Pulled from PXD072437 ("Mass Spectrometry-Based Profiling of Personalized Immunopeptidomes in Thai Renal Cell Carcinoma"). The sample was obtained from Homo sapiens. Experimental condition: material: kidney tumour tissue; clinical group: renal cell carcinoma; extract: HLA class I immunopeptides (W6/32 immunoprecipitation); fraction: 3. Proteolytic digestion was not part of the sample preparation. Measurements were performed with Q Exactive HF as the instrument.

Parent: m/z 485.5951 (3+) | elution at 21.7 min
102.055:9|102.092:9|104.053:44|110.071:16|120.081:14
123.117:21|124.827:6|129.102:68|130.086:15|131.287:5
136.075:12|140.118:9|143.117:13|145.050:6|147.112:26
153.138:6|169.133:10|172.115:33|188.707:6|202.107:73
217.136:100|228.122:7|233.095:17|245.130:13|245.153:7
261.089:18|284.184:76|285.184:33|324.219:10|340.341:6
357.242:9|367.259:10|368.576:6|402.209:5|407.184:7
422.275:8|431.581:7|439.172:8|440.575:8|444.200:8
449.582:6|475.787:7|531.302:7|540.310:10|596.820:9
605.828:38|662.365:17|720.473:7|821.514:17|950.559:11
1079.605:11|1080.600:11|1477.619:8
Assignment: MIMEETGKIFKK
Conf.: secure, 99%
Runners-up: none
Elemental formula: C65H111N15O18S2
Explained intensity: 48%
Backbone bonds with an ion: 8 of 11
Source protein: Proliferation-associated protein 2G4 (PA2G4, Q9UQ80)
Protein positions: 55-66
Organism: Homo sapiens
Measured neutral mass: 1453.763 Da
Fragment assignments:
- 217.136: a2
- 129.102: y1-18
- 104.053: imm. M
- 605.828: y10(2+)
- 147.112: y1
- 662.365: y11(2+)
- 821.514: y7
- 130.086: y1-17
- 120.081: imm. F
- 245.130: b2
- 1080.600: y9 isotope
- 950.559: y8
- 1079.605: y9
- 540.310: y9(2+)
- 102.055: imm. E
- 596.820: y10-18(2+)
- 422.275: y3
- 475.787: y8(2+)
- 531.302: y9-18(2+)
- 720.473: y6